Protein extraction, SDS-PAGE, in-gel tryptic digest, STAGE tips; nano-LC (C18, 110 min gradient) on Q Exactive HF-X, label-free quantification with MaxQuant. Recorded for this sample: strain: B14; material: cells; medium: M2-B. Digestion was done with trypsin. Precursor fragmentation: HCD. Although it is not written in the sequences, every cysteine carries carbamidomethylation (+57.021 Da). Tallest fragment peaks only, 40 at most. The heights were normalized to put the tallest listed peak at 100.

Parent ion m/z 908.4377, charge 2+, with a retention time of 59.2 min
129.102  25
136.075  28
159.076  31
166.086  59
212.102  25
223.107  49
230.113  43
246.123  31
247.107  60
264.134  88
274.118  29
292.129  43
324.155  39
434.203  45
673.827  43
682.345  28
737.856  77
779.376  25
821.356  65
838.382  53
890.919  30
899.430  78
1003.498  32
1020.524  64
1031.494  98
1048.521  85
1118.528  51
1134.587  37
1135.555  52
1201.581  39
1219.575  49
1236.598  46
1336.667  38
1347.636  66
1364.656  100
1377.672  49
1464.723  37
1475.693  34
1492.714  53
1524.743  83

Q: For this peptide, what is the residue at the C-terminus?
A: F (phenylalanine).

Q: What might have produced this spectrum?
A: QYFNERPISTQQTGF, firm, 99%

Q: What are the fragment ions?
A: [(166.086, "y(1)"), (223.107, "y(2)"), (324.155, "y(3)"), (1134.587, "y(10)"), (1377.672, "y(12)"), (1524.743, "y(13)"), (292.129, "b(2)"), (838.382, "b(6)"), (1048.521, "b(8)"), (1135.555, "b(9)"), (1236.598, "b(10)"), (1364.656, "b(11)"), (1492.714, "b(12)"), (434.203, "y(4)-H2O"), (274.118, "b(2)-H2O"), (821.356, "b(6)-NH3"), (1031.494, "b(8)-NH3"), (1118.528, "b(9)-NH3"), (1219.575, "b(10)-NH3"), (1347.636, "b(11)-NH3"), (673.827, "b(11)-H2O++"), (1475.693, "b(12)-NH3"), (737.856, "b(12)-H2O++"), (264.134, "a(2)"), (1020.524, "a(8)"), (1336.667, "a(11)"), (1464.723, "a(12)"), (899.430, "p-H2O++"), (159.076, "TG internal"), (212.102, "TQ-H2O internal"), (230.113, "TQ internal"), (136.075, "Y immonium")]

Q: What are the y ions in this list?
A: y1, y2, y3, y10, y12 and y13.

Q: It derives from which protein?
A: Dipeptidase (PBR_2039, D8DWK5), residues 322 to 336.